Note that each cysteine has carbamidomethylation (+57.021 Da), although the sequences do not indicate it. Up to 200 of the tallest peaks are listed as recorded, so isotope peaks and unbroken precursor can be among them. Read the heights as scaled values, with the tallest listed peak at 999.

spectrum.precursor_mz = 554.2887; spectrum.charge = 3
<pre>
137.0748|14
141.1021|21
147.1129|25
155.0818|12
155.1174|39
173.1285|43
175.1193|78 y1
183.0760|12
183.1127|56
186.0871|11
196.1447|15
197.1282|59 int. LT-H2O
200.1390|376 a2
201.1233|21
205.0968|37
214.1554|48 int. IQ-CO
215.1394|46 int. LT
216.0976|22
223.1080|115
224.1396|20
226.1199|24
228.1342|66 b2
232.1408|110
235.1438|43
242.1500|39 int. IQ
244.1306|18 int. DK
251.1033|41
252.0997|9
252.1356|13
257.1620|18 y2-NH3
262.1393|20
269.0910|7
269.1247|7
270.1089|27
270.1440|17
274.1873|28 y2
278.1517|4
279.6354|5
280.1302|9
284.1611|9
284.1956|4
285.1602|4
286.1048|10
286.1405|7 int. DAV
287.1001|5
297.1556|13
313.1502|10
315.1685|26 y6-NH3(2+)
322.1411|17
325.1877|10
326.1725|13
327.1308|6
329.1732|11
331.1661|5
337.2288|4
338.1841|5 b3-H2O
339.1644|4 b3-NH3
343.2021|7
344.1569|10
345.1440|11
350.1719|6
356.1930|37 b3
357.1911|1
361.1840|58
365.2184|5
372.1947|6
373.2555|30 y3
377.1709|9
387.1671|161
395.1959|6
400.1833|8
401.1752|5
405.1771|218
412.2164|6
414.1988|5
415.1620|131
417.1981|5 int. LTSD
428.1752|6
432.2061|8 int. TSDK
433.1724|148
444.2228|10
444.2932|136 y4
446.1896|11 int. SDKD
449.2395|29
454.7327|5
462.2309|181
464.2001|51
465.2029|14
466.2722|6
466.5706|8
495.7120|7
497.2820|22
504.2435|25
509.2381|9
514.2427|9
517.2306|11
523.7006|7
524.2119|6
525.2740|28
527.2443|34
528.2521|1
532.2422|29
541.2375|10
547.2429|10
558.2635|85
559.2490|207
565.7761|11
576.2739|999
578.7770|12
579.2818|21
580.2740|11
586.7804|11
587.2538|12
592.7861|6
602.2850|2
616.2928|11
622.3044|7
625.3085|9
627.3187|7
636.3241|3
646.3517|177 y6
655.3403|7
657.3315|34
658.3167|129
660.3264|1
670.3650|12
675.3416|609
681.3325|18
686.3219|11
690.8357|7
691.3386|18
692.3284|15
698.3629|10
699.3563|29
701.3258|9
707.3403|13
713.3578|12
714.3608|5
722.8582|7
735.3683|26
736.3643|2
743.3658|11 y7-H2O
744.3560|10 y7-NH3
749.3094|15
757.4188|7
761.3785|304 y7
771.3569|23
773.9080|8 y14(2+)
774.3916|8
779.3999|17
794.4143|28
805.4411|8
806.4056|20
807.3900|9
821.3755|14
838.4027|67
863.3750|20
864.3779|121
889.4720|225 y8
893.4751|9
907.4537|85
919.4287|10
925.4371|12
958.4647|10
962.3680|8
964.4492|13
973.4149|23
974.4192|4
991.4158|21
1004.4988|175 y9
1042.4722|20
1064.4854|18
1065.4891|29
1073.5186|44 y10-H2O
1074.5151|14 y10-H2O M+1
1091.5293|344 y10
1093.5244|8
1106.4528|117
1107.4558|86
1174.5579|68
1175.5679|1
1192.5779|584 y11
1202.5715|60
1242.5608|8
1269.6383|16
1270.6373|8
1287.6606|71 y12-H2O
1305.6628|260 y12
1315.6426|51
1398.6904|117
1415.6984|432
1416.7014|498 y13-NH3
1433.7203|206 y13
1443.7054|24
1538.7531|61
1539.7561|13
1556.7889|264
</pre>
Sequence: NIQLTSDKDSDAVVR 99%
Formula: C68H117N21O27
Theoretical neutral mass: 1659.8428 Da
Share of listed intensity explained: 38%
Cleavages seen: 13 of 14
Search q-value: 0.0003
Protein: Hemocyanin C-terminal domain-containing protein (g.40487, A0A1B6GPL6)
Neutral mass: 1659.844 Da

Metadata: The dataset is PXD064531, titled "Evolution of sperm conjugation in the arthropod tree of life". Recorded for this sample: organism: Cuerna striata; material: spermatostyles (pooled from several males); extract: SDS-PAGE gel slice, in-gel tryptic digest; fraction: gel slice 2. Proteolytic enzyme: trypsin. Data acquired on Orbitrap Fusion Lumos.